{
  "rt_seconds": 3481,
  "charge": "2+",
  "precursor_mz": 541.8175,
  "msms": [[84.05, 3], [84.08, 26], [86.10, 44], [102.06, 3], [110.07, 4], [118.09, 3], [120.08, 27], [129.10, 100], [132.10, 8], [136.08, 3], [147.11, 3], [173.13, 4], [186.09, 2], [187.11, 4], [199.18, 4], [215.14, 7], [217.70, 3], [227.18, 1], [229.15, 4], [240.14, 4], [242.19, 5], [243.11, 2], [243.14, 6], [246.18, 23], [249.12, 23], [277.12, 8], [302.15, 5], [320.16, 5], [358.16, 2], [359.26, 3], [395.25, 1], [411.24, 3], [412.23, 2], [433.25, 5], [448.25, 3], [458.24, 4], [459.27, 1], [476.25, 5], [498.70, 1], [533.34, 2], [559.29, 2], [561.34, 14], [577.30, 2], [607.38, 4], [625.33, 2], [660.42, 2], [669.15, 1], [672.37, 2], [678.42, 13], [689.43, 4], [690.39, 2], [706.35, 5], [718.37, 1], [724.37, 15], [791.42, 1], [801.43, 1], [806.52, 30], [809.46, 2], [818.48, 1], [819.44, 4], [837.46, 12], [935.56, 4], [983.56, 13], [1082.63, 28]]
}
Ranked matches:
#1 FEKATFIKV, probability 99%
Formula: C53H83N11O13
Theoretical neutral mass: 1081.6172 Da
Share of listed intensity explained: 61%
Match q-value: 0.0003
From protein: Nucleolin (NCL, P19338)
Protein's organism: Homo sapiens
Fragment assignments: 118.09 [y1]; 246.18 [y2]; 359.26 [y3]; 607.38 [y5]; 678.42 [y6]; 806.52 [y7]; 935.56 [y8]; 277.12 [b2]; 476.25 [b4]; 577.30 [b5]; 724.37 [b6]; 837.46 [b7]; 229.15 [y2-NH3]; 660.42 [y6-H2O]; 395.25 [y7-NH3 2+]; 459.27 [y8-H2O 2+]; 458.24 [b4-H2O]; 559.29 [b5-H2O]; 706.35 [b6-H2O]; 819.44 [b7-H2O]; 249.12 [a2]; 448.25 [a4]; 809.46 [a7]; 1082.63 [precursor]; 242.19 [internal-IK]; 302.15 [internal-ATF-H2O]; 320.16 [internal-ATF]; 433.25 [internal-ATFI]; 84.05 [E-H2O immonium]; 84.08 [K-NH3 immonium]; 86.10 [L/I immonium]; 102.06 [E immonium]; 120.08 [F immonium]

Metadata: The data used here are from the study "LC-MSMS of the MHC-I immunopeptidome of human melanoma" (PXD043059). The specimen is from Homo sapiens. Recorded for this sample: extract: MHC class I immunoprecipitated peptides. These peptides were analyzed without prior protease digestion. Which instrument? orbitrap.